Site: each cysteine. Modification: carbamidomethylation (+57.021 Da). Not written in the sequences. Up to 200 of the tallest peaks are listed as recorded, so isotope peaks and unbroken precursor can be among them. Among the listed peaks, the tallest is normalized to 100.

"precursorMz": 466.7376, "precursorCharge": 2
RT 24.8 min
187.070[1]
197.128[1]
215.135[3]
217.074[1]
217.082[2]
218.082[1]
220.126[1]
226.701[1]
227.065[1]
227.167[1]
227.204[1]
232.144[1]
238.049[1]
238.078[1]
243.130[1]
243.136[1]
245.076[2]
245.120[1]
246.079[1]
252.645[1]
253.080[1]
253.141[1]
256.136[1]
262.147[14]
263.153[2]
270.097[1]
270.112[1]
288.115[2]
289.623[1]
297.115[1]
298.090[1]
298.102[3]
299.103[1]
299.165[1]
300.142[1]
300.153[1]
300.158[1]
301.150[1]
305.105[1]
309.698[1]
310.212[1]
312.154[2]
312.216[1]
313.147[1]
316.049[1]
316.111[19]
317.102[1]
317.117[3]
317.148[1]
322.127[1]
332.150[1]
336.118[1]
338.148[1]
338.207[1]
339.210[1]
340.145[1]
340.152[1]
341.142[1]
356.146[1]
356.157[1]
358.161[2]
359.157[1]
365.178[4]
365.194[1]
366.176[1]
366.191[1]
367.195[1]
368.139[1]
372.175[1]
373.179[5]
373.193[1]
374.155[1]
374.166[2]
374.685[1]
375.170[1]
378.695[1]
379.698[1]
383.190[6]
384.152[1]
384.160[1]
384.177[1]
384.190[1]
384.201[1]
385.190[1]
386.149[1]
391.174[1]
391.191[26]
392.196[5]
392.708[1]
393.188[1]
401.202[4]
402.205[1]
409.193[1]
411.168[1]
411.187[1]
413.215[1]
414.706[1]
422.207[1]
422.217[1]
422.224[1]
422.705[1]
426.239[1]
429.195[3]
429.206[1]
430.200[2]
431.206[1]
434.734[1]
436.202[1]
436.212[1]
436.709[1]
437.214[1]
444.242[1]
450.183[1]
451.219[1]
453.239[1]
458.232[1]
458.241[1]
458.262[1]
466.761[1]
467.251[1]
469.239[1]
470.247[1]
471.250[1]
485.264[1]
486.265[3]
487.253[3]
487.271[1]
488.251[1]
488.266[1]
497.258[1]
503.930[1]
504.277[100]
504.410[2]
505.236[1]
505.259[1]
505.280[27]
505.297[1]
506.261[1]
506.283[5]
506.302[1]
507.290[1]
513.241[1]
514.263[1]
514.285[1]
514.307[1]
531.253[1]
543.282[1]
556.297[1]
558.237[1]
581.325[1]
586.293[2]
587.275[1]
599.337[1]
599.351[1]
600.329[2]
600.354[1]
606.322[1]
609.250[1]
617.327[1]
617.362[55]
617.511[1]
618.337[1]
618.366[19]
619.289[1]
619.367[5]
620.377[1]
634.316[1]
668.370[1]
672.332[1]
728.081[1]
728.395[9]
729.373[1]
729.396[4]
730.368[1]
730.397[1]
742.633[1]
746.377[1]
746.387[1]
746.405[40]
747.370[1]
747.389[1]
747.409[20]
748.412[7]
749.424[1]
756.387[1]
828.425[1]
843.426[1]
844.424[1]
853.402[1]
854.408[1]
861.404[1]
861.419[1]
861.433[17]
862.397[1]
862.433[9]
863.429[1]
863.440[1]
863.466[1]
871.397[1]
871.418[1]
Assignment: ADEILESR, secure, 99%
Modified residues: none; Precursor mass error: -0.5 ppm; Matched intensity: 79%; Bond coverage: 6 of 7; Neutral mass: 931.461 Da; Order taken from the database: S7-R8
What each peak is:
- 187.07: b2
- 217.08: internal ES
- 227.07: internal DE-H2O
- 245.08: internal DE
- 245.12: y2-NH3
- 246.08: internal DE iso1
- 252.65: y4++
- 262.15: y2
- 263.15: y2 iso1
- 288.12: a3
- 298.10: b3-H2O
- 299.10: b3-H2O iso1
- 316.11: b3
- 317.12: b3 iso1
- 340.15: internal DEI-H2O
- 358.16: internal DEI
- 365.19: y6-NH3++
- 373.18: y3-H2O
- 374.17: y3-NH3
- 375.17: y3-NH3 iso1
- 391.19: y3
- 392.20: y3 iso1
- 401.20: a4
- 402.21: a4 iso1
- 411.19: b4-H2O
- 422.22: y7-H2O++
- 429.20: b4
- 430.20: b4 iso1
- 431.21: b4 iso2
- 486.27: y4-H2O
- 487.25: y4-NH3
- 487.27: y4-H2O iso1
- 504.28: y4
- 599.35: y5-H2O
- 600.33: y5-NH3
- 600.35: y5-H2O iso1
- 617.36: y5
- 618.37: y5 iso1
- 619.37: y5 iso2
- 620.38: y5 iso3
- 728.40: y6-H2O
- 729.37: y6-NH3
- 729.40: y6-H2O iso1
- 730.40: y6-H2O iso2
- 746.41: y6
- 747.41: y6 iso1
- 748.41: y6 iso2
- 843.43: y7-H2O
- 844.42: y7-H2O iso1
- 861.43: y7
- 862.43: y7 iso1
- 863.43: y7 iso2
- 863.44: y7 iso2

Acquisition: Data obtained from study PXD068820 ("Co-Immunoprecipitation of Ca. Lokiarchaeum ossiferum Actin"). Taxonomy: Candidatus Lokiarchaeum ossiferum. Experimental condition: material: formaldehyde-crosslinked cell lysate; treatment: IgG beads (control); extract: immunoprecipitation, on-bead digest. The protease used was trypsin. Recorded on timsTOF HT.